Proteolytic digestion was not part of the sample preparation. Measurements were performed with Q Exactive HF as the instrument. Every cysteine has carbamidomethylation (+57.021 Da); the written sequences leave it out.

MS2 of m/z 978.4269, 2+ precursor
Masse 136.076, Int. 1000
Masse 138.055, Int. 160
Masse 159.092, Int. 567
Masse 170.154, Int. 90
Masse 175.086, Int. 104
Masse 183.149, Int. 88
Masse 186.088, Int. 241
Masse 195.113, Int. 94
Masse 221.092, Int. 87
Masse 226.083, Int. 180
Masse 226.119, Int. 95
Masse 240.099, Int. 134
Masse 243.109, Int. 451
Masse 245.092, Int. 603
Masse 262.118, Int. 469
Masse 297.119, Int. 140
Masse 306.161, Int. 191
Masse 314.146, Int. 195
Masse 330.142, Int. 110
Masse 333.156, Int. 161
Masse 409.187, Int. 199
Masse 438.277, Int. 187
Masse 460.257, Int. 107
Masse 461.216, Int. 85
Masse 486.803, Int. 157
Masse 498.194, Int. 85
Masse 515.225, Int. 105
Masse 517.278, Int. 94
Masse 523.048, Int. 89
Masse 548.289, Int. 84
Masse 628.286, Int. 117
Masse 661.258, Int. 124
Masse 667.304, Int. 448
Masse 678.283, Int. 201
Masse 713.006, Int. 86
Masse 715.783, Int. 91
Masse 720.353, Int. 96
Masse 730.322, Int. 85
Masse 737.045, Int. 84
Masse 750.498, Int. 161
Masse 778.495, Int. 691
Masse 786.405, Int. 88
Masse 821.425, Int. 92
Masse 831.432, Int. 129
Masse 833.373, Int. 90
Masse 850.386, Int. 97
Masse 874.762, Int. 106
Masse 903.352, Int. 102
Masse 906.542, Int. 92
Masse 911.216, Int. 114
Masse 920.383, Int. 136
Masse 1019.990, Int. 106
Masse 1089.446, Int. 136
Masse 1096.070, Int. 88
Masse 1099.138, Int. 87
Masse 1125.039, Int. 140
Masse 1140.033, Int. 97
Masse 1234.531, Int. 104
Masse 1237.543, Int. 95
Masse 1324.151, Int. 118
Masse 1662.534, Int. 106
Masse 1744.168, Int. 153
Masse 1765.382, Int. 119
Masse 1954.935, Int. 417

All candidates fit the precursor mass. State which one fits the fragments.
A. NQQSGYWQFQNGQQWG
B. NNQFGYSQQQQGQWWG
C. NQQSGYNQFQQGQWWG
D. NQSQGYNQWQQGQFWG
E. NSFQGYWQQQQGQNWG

Best fit: D
Count of matched b and y ions: 4 for A, 1 for B, 5 for C, 9 for D and 1 for E.

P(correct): 99%
Identified fragments: [(136.076, "immonium Y"), (159.092, "immonium W"), (226.083, "b2-NH3"), (243.109, "b2"), (262.118, "y2"), (314.146, "int(QQG)"), (330.142, "b3"), (333.156, "int(GQF)"), (409.187, "y3"), (461.216, "int(QGQF)"), (498.194, "b5-NH3"), (515.225, "b5"), (661.258, "b6-NH3"), (678.283, "b6"), (833.373, "y7-NH3"), (850.386, "y7"), (903.352, "b8-NH3"), (920.383, "b8"), (1089.446, "b9-NH3"), (1234.531, "b10")]